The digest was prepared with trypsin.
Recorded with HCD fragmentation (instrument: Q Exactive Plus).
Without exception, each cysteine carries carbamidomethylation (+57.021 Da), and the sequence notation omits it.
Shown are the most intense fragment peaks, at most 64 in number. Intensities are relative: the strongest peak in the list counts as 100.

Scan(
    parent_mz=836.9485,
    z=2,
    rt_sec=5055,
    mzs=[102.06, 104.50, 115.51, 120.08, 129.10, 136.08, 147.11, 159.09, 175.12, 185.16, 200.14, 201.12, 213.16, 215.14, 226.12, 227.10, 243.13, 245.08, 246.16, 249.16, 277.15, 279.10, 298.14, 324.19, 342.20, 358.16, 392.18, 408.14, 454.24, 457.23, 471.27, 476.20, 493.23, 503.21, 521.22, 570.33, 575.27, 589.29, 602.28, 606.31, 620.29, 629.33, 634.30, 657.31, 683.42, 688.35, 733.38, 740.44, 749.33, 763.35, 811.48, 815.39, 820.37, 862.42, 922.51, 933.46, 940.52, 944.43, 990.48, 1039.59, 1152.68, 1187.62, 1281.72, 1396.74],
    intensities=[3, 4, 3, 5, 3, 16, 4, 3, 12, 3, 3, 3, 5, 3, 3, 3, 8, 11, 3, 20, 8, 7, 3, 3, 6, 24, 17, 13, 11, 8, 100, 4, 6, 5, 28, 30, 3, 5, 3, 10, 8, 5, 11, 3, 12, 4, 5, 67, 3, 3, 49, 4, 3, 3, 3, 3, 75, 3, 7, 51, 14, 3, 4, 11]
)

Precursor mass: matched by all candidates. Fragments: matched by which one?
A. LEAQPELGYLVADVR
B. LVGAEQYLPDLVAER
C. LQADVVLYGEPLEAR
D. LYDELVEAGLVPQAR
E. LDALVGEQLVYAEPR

D.

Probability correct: 0.99
Peak annotations: 102.06 -> imm(E), 136.08 -> imm(Y), 175.12 -> y1, 185.16 -> internal LV-CO, 213.16 -> internal LV, 215.14 -> internal EL-CO, 226.12 -> internal PQ, 243.13 -> internal EL, 245.08 -> internal DE, 246.16 -> y2, 249.16 -> a2, 277.15 -> b2, 279.10 -> internal YD, 324.19 -> internal ELV-H2O, 342.20 -> internal ELV, 358.16 -> internal DEL, 392.18 -> b3, 408.14 -> internal YDE, 454.24 -> y4-NH3, 457.23 -> internal DELV, 471.27 -> y4, 493.23 -> a4, 503.21 -> b4-H2O, 521.22 -> b4, 570.33 -> y5, 606.31 -> a5, 634.30 -> b5, 683.42 -> y6, 733.38 -> b6, 740.44 -> y7, 811.48 -> y8, 862.42 -> b7, 922.51 -> y9-H2O, 933.46 -> b8, 940.52 -> y9, 990.48 -> b9, 1039.59 -> y10, 1152.68 -> y11, 1281.72 -> y12, 1396.74 -> y13